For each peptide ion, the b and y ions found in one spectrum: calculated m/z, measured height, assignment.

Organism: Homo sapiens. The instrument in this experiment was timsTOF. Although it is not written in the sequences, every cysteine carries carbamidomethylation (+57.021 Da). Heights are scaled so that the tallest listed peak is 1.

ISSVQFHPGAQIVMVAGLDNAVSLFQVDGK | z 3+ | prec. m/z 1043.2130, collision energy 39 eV
288.1554 | 0.39 <b3> / 319.1612 | 0.61 <y3> / 418.2296 | 0.37 <y4> / 546.2882 | 0.42 <y5> / 633.3355 | 1.00 <b12++> / 682.8697 | 0.55 <b13++> / 693.3566 | 0.58 <y6> / 748.3900 | 0.44 <b14++> /
767.3990 | 0.08 <y15++> / 797.9241 | 0.57 <b15++> / 799.4097 | 0.19 <b7> / 806.4407 | 0.52 <y7> / 816.9332 | 0.93 <y16++> / 833.4427 | 0.67 <b16++> / 861.9534 | 0.47 <b17++> / 893.4727 | 0.62 <y8> /
918.4955 | 0.45 <b18++> / 976.0089 | 0.44 <b19++> / 992.5411 | 0.47 <y9> / 1024.5210 | 0.56 <b10> / 1052.5590 | 0.28 <y20++> / 1063.5782 | 0.34 <y10> / 1068.5490 | 0.39 <b21++> / 1118.0831 | 0.33 <b22++> /
1152.5796 | 0.62 <b11> / 1161.5991 | 0.58 <b23++> / 1177.6212 | 0.36 <y11> / 1218.1412 | 0.34 <b24++> / 1292.6481 | 0.31 <y12> / 1355.7047 | 0.95 <b26++> / 1405.7322 | 0.47 <y13> / 1462.7537 | 0.24 <y14>

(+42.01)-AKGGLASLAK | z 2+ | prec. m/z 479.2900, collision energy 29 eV
242.1499 | 0.53 <b2> / 299.1714 | 0.49 <b3> / 356.1928 | 0.15 <b4> / 418.2660 | 0.28 <y4> / 469.2769 | 0.33 <b5> / 489.3031 | 0.41 <y5> / 540.3140 | 0.42 <b6> / 627.3461 | 0.07 <b7> /
659.4086 | 0.18 <y7> / 716.4301 | 1.00 <y8> / 844.5251 | 0.38 <y9>

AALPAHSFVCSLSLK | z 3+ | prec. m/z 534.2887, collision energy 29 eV
460.3130 | 0.51 <y4> / 547.3450 | 0.62 <y5> / 589.3054 | 0.54 <y10++> / 624.8239 | 0.62 <y11++> / 673.3503 | 1.00 <y12++> / 707.3756 | 0.23 <y6> / 729.8923 | 0.67 <y13++> / 806.4440 | 0.26 <y7> /
1040.5444 | 0.23 <y9> / 1248.6405 | 0.18 <y11>

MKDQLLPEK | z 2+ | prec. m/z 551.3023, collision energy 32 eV
373.2082 | 1.00 <y3> / 375.1697 | 0.40 <b3> / 486.2922 | 0.38 <y4> / 503.2282 | 0.80 <b4> / 599.3763 | 0.35 <y5> / 727.4349 | 0.35 <y6> / 729.3964 | 0.34 <b6> / 842.4618 | 0.16 <y7> /
970.5568 | 0.57 <y8>

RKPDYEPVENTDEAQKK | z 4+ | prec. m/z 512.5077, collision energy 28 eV
237.6554 | 0.60 <y4++> / 395.1981 | 0.43 <b6++> / 410.2140 | 0.30 <y7++> / 443.7245 | 0.52 <b7++> / 467.2354 | 0.41 <y8++> / 474.3035 | 0.39 <y4> / 493.2587 | 0.76 <b8++> / 497.2831 | 0.39 <b4> /
531.7567 | 0.48 <y9++> / 557.7800 | 0.57 <b9++> / 603.3461 | 0.29 <y5> / 629.8173 | 0.33 <y11++> / 660.3464 | 0.32 <b5> / 718.3730 | 0.46 <y6> / 722.8388 | 1.00 <b12++> / 787.3601 | 0.33 <b13++> /
789.3890 | 0.76 <b6> / 819.4207 | 0.26 <y7> / 886.4418 | 0.40 <b7> / 933.4636 | 0.35 <y8> / 1062.5062 | 0.33 <y9> / 1161.5746 | 0.44 <y10>